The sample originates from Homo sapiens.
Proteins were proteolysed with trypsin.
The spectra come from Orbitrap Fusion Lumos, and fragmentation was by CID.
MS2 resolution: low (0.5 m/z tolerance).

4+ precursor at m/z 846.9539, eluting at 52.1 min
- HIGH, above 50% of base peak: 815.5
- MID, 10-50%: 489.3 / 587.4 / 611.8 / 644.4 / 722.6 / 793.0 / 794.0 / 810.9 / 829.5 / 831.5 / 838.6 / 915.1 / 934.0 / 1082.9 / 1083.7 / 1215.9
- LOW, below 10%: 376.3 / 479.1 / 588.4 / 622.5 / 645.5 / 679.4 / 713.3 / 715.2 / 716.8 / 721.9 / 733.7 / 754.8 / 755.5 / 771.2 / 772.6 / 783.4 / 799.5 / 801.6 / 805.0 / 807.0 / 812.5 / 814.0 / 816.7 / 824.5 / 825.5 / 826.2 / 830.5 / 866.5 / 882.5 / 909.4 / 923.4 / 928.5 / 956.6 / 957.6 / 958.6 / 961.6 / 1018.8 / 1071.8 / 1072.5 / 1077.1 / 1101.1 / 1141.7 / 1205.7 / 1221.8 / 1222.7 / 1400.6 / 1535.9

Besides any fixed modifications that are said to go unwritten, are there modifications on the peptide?
Yes, report a TMT 6/10/11-plex tag on the N-terminus, a TMT 6/10/11-plex tag on K14 and a TMT 6/10/11-plex tag on K26.

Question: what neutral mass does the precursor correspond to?
3383.786 Da, which is the difference m/z − 1.00728 multiplied by 4.

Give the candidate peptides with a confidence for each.
[TMT6plex]-LQEAQMQQGPEAHK[TMT6plex]EPPAPSQGPGGK[TMT6plex]
Est. probability: 99%

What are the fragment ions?
y1 376.3, y4 587.4, y4 iso1 588.4, y11++ 611.8, y5 644.4, b14+++ 679.4, y6 772.6, b5 799.5, b18+++ 810.9, y8 956.6, y17++ 1071.8, b15++ 1082.9, y11 1221.8, y11 iso1 1222.7

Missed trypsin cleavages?
The missed-cleavage count is 1, with no cut after K14.